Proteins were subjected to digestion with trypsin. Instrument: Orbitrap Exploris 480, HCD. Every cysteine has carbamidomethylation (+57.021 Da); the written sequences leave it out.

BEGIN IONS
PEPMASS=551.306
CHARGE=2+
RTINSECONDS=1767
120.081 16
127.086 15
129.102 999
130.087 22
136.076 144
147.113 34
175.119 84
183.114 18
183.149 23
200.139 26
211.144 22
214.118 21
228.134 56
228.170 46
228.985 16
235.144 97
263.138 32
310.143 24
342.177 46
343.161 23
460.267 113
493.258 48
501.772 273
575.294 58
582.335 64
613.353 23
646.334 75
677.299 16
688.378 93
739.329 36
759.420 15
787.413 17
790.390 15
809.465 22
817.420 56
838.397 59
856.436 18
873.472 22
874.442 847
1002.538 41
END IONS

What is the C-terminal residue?
Arginine (R)

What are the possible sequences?
1. VKGEIDWVR [confident, 99%]

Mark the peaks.
175.119 → y1+
211.144 → b2-NH3+
228.170 → b2+
460.267 → y3+
493.258 → y8-NH3++
501.772 → y8++
575.294 → y4+
688.378 → y5+
817.420 → y6+
856.436 → y7-H2O+
874.442 → y7+
1002.538 → y8+

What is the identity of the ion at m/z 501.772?
The signal at m/z 501.772 corresponds to y8++, namely the last 8 residues (KGEIDWVR), charge 2+.